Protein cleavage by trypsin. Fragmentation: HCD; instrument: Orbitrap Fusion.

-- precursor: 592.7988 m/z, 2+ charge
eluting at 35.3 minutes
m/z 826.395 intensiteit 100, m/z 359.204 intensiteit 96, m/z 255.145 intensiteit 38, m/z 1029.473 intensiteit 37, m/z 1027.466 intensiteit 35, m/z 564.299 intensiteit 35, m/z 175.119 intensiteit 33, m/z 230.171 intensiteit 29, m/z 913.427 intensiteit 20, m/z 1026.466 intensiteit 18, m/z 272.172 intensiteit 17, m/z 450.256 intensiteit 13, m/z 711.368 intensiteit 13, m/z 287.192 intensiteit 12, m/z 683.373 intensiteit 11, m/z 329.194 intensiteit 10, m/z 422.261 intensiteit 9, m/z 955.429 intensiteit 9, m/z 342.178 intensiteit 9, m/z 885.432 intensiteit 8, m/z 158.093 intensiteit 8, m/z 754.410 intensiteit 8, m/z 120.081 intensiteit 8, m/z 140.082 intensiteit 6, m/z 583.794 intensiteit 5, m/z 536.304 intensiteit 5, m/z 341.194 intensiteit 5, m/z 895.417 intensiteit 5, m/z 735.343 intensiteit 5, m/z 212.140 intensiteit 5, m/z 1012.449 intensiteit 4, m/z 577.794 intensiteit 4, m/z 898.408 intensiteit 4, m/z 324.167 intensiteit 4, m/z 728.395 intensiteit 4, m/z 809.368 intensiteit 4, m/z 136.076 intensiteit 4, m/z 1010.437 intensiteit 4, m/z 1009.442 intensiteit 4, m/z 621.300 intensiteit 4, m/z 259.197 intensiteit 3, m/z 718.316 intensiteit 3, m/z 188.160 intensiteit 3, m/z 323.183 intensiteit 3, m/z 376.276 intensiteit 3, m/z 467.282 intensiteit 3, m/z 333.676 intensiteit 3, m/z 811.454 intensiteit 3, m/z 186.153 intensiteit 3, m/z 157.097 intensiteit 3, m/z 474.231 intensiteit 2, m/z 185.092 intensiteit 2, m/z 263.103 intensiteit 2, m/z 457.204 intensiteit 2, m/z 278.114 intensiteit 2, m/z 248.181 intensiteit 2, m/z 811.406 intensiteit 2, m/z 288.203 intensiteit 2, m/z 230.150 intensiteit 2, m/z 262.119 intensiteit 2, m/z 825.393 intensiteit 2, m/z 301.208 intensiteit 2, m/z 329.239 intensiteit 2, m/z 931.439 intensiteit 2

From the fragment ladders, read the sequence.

The 2+ precursor ion, m/z 592.7988, has neutral mass 1183.583 Da.

y-ion series, C-terminus onward, starting at 19.018 (water plus a proton):
y1 175.119: +156.101 = R
y2 272.172: +97.053 = P
y3 359.204: +87.032 = S
y4 474.231: +115.027 = D
y5 621.300: +147.069 = F
y6 735.343: +114.043 = N
y7 898.408: +163.065 = Y
Subtract the last y ion from the whole peptide (MH+): 286.18 = G with the terminal +229.16

The b ladder begins at 1.007 (a proton) and is read from the N-terminus:
b1 287.192: +286.185 = G with the terminal +229.16
b2 450.256: +163.064 = Y
b3 564.299: +114.043 = N
b4 711.368: +147.069 = F
b5 826.395: +115.027 = D
b6 913.427: +87.032 = S
Taking water and the last b ion from MH+ leaves 253.15 = a gap (could be P + R, in either order)

Matched to (tmt)-GYNFDSPR, 1183.582 Da calc.

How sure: firm, 99%
What each peak is: immonium F = 120.081 | immonium Y = 136.076 | int SP-CO = 157.097 | y1-NH3 = 158.093 | y1 = 175.119 | int SP = 185.092 | intact tag = 230.171 | y2-NH3 = 255.145 | a1 = 259.197 | int NF = 262.119 | int FD = 263.103 | y2 = 272.172 | int YN = 278.114 | b1 = 287.192 | y3-H2O = 341.194 | y3-NH3 = 342.178 | y3 = 359.204 | a2 = 422.261 | b2 = 450.256 | y4-NH3 = 457.204 | y4 = 474.231 | a3 = 536.304 | b3 = 564.299 | precursor-H2O++ = 583.794 | y5 = 621.300 | a4 = 683.373 | b4 = 711.368 | y6-NH3 = 718.316 | y6 = 735.343 | b5-NH3 = 809.368 | b5 = 826.395 | a6 = 885.432 | b6-H2O = 895.417 | y7 = 898.408 | b6 = 913.427